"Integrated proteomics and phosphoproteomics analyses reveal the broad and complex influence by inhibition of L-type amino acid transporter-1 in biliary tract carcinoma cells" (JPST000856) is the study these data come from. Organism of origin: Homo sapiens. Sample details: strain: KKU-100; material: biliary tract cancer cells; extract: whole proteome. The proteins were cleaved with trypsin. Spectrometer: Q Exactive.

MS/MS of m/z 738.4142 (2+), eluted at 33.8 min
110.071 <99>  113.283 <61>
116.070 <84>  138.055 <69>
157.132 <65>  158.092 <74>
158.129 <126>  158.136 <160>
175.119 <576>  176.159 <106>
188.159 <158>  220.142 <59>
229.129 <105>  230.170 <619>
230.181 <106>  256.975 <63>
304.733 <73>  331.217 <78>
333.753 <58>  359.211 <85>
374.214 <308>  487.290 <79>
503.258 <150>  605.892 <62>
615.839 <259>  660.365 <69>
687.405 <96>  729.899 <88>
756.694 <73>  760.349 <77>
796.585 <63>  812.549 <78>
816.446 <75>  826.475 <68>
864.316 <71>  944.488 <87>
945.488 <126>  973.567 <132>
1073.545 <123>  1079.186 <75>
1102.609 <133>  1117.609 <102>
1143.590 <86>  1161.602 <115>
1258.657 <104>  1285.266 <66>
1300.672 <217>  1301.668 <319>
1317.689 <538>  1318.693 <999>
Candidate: [TMT6plex]-EK[TMT6plex]QEEQAR, probability 98%
Modified residues: a TMT 6/10/11-plex tag on the N-terminus and a TMT 6/10/11-plex tag on K2
Formula: C56[13C]8H108N16[15N]2O21
Calculated mass: 1474.8146 Da
Matched intensity: 37%
Backbone bonds with an ion: 6 of 7
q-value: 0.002
Source protein: Laminin subunit beta-1 (LAMB1, P07942)
Residues: 1369-1376
Annotated peaks: 175.119 is y1, 374.214 is y3, 503.258 is y4, 760.349 is y6, 1117.609 is y7, 359.211 is b1, 973.567 is b4, 487.290 is b4^2+, 1102.609 is b5, 615.839 is b6^2+, 158.092 is y1-17, 229.129 is y2-17, 331.217 is a1, 729.899 is p-17^2+, 230.170 is whole tag